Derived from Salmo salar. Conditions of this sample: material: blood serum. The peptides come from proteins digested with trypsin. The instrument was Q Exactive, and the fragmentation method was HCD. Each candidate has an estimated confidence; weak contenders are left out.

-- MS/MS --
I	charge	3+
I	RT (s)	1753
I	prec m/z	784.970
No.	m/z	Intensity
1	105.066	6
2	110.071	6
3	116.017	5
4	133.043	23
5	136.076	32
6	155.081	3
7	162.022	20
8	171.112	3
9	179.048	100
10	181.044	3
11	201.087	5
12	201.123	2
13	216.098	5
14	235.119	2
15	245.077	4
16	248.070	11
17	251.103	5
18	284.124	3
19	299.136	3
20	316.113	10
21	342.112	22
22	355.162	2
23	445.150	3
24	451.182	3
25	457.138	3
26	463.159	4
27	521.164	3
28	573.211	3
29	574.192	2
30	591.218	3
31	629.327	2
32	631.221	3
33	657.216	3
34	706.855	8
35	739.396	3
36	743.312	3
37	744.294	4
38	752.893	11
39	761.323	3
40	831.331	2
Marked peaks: 179.048 is y1 +C[+57.0215], 342.112 is y2 +Y, 457.138 is y3 +D, 657.216 is y5 +AE, 248.070 is b2 +SC[+57.0215], 463.159 is b4 +NT, 591.218 is b5 +Q, 761.323 is b7 +GL, 445.150 is b4-H2O, 573.211 is b5-H2O, 574.192 is b5-NH3, 743.312 is b7-H2O, 744.294 is b7-NH3, 831.331 is b8-NH3, 171.112 is internal GL, 201.087 is internal AE, 201.123 is internal LS, 216.098 is internal NT, 245.077 is internal ED, 316.113 is internal AED, 133.043 is Imm-C(cam), 136.076 is Imm-Y
Peptide matches:
  SC[+57.0215]NTQGLSGATC[+57.0215]SGDTVAEDYC[+57.0215] (90%)
Molecular formula: C90H141N27O41S3
Monoisotopic mass: 2351.8940 Da
Explained intensity: 73%
Bond coverage: 8 of 21
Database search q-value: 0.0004
Protein match: Complement component C9 (c9, A0A1S3LT49)
Species: Salmo salar
Precursor neutral mass: 2351.888 Da
Order not fixed by the main ion series: S1-C2, N3-T4, G6-L7, S8-V17, A18-E19